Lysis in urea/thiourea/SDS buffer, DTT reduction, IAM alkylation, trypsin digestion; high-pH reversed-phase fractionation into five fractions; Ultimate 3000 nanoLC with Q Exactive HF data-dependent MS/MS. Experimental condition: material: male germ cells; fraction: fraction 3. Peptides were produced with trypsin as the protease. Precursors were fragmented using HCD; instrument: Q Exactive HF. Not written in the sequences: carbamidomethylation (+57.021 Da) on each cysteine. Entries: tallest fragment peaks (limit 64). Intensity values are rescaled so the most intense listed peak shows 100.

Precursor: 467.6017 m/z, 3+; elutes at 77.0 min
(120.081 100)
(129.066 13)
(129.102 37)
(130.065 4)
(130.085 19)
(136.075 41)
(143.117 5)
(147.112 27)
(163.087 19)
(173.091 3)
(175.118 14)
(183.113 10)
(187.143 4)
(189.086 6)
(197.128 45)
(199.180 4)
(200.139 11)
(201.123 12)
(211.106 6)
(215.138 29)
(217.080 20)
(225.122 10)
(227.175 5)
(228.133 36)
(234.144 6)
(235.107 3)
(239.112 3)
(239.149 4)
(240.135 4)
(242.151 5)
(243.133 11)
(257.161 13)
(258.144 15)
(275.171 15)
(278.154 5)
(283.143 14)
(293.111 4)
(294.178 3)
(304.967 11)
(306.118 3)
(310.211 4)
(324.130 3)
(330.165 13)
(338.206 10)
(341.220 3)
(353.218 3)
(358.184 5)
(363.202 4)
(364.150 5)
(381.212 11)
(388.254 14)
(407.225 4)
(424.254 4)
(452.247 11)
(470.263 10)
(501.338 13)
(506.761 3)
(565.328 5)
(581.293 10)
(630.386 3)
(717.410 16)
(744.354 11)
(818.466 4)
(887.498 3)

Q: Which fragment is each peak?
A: 147.112 = y1 +K | 275.171 = y2 +Q | 388.254 = y3 +L | 501.338 = y4 +L | 630.386 = y5 +E | 717.410 = y6 +S | 818.466 = y7 +T | 243.133 = b2 +EI | 470.263 = b4 +LN | 129.102 = y1-H2O | 130.085 = y1-NH3 | 257.161 = y2-H2O | 258.144 = y2-NH3 | 225.122 = b2-H2O | 338.206 = b3-H2O | 452.247 = b4-H2O | 565.328 = b5-H2O | 215.138 = a2 | 330.165 = internal SEL | 341.220 = internal ILN

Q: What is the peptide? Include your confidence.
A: EILNLTSELLQK (high)

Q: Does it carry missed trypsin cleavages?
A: Zero.

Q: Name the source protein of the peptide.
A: Actin-histidine N-methyltransferase (Setd3, Q91WC0), residues 24 to 35.

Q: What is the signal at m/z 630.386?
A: m/z 630.386 is due to y5, that is, the last 5 residues (ELLQK), charge 1+.